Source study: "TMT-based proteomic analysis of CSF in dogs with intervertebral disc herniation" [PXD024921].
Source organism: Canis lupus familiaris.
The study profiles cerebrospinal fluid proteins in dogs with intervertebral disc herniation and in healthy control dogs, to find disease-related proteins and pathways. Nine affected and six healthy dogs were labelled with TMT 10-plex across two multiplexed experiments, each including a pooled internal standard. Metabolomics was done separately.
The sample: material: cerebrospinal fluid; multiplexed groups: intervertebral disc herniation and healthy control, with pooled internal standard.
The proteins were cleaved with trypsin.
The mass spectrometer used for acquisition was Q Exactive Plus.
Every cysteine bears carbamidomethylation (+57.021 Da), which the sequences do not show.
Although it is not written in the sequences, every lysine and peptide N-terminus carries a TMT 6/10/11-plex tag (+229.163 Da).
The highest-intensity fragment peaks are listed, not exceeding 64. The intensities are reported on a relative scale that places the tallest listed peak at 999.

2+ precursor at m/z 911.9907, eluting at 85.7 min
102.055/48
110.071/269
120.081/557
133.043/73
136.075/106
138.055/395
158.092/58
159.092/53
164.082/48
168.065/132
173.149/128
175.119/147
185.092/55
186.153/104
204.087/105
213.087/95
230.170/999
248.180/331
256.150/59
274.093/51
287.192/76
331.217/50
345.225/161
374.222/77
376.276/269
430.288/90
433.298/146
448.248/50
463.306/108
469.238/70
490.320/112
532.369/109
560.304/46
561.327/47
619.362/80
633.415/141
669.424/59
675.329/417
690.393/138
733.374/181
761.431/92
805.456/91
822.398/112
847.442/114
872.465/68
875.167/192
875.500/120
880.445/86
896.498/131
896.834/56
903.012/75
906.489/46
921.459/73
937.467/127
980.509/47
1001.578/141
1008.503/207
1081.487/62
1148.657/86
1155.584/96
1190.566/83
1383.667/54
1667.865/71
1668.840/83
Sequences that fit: {"GSWDFPVGDAVSK": "99%"}
Mods: only the fixed ones | Monoisotopic mass: 1821.9667 Da | Matched intensity: 38% | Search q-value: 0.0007
Peak assignments: immonium F at 120.08, immonium W at 159.09, whole tag at 230.17, b1 at 287.19, b2 at 374.22, y1 at 376.28, y2 at 463.31, b3 at 560.30, y4 at 633.42, b4 at 675.33, y6 at 805.46, b5 at 822.40, y8 at 1001.58, y9 at 1148.66, b9 at 1190.57